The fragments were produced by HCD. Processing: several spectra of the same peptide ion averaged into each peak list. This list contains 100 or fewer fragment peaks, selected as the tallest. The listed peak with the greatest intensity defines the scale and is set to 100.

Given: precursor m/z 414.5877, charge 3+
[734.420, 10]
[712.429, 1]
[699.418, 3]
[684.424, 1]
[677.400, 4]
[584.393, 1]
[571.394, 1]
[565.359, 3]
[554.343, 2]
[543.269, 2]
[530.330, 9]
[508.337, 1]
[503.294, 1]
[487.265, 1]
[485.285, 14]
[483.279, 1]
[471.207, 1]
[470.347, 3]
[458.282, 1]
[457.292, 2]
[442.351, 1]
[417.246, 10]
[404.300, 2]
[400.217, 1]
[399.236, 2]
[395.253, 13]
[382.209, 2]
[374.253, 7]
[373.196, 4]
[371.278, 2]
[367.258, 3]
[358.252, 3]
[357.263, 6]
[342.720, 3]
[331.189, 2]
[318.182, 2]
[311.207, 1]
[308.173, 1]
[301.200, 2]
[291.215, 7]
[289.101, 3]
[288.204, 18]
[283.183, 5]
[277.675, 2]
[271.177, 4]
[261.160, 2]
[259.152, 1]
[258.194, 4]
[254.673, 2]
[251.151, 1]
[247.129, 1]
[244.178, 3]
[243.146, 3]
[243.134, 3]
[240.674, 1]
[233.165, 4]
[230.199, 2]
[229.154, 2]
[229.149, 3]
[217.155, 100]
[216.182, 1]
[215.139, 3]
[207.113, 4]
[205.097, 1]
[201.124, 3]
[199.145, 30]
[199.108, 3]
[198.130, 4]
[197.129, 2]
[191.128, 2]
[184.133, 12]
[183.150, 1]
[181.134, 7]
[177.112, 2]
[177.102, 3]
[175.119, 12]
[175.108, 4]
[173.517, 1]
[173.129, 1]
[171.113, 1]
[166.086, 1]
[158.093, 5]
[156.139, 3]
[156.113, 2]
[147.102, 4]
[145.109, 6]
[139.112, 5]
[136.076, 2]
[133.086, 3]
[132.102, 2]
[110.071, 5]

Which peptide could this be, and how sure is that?
[iTRAQ4plex]-LHLGFIEIR
Reliability: 99%

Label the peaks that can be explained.
y1 +R (175.119), y2 +I (288.204), y3 +E (417.246), y4 +I (530.330), y5 +F (677.400), y6 +G (734.420), b1 +[iTRAQ4plex]-L (258.194), b2 +H (395.253), b2(2+) (198.130), b3 +L (508.337), b3(2+) (254.673), b4 +G (565.359), b4(2+) (283.183), b5 +F (712.429), y1-17 (158.093), y2-17 (271.177), y3-18 (399.236), y3-17 (400.217), a1 (230.199), a2 (367.258), a5 (684.424), internal HLG (308.173), internal LGF (318.182), internal FIEI (503.294), imm. H (110.071), cleaved tag (145.109)

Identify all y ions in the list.
y1, y2, y3, y4, y5 and y6.